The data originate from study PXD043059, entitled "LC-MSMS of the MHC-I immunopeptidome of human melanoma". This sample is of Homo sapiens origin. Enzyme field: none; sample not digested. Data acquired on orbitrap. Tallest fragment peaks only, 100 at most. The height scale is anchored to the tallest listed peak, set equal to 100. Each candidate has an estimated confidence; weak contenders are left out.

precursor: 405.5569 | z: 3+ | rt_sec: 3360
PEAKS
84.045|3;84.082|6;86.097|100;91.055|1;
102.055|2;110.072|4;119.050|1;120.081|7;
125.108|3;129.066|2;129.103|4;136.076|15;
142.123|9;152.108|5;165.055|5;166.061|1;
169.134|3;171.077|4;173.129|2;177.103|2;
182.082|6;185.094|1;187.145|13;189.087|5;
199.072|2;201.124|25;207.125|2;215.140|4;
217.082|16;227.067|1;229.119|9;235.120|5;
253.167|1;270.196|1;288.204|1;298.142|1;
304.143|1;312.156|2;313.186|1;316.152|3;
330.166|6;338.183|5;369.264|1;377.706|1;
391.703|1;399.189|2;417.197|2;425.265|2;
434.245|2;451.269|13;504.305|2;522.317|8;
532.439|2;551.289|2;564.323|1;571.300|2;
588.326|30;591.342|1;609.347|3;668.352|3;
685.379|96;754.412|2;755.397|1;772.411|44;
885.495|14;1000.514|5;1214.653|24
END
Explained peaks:
86.097: imm L/I
685.379: y5
772.411: y6
588.326: y4
201.124: internal LS
1214.653: p
217.082: internal TD
136.076: imm Y
885.495: y7
187.145: a2
451.269: y3
229.119: internal DL
330.166: b3
182.082: y1
235.120: internal PH
189.087: internal TD-CO
338.183: y2
1000.514: y8
110.072: imm H
215.140: b2
668.352: y5-NH3
316.152: internal DLS
173.129: internal LS-CO
434.245: y3-NH3
312.156: b3-H2O
504.305: internal PHLR
571.300: y4-NH3
417.197: internal TDLS
551.289: y9²⁺
207.125: internal PH-CO
199.072: internal TD-H2O
377.706: y6-H2O²⁺
185.094: internal SP
298.142: internal DLS-H2O
Putative IDs:
- LTDLSPHLRY | 99%
Mods: none
Formula: C55H87N15O16
Calculated mass: 1213.6455 Da
Share of listed intensity explained: 84%
Bond coverage: 9 of 9
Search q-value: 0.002
Neutral mass: 1213.649 Da
Residues the ladder does not order: none